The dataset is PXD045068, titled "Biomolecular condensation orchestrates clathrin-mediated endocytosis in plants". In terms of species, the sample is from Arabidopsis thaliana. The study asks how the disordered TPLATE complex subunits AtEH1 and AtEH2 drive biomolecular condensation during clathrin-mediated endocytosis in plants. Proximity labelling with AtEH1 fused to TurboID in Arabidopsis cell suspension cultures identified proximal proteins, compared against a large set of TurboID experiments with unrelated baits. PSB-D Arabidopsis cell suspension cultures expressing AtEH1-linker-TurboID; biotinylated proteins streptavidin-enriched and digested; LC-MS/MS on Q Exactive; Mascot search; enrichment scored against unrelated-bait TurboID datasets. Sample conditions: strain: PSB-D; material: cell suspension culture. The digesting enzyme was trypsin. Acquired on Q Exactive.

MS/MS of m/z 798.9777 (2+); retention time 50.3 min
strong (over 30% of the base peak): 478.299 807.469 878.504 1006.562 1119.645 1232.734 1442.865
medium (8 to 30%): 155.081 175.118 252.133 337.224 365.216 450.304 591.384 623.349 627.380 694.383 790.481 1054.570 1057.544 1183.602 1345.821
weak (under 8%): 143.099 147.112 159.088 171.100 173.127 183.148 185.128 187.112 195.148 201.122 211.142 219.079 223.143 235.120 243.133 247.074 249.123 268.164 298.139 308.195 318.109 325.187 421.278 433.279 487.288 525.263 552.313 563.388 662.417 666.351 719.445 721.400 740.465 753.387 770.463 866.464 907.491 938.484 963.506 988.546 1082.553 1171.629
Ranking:
- GPPLLLQAIAAYTLR - 0.99
Modifications: none
Molecular formula: C75H125N19O19
Precursor mass error: +0.6 ppm
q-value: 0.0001
Neutral mass: 1595.941 Da
Assigned peaks:
mz,ion
155.08,b2
175.12,y1
183.15,internal-PL-CO
185.13,internal-AI
211.14,internal-PL
252.13,b3
308.20,internal-PPL
337.22,a4
365.22,b4
421.28,internal-PPLL
450.30,a5
478.30,b5
552.31,y4
563.39,a6
591.38,b6
623.35,y5
662.42,internal-PPLLLQ
694.38,y6
719.45,b7
770.46,y14++
790.48,b8
807.47,y7
878.50,y8
988.55,y9-H2O
1006.56,y9
1119.65,y10
1232.73,y11
1345.82,y12
1442.87,y13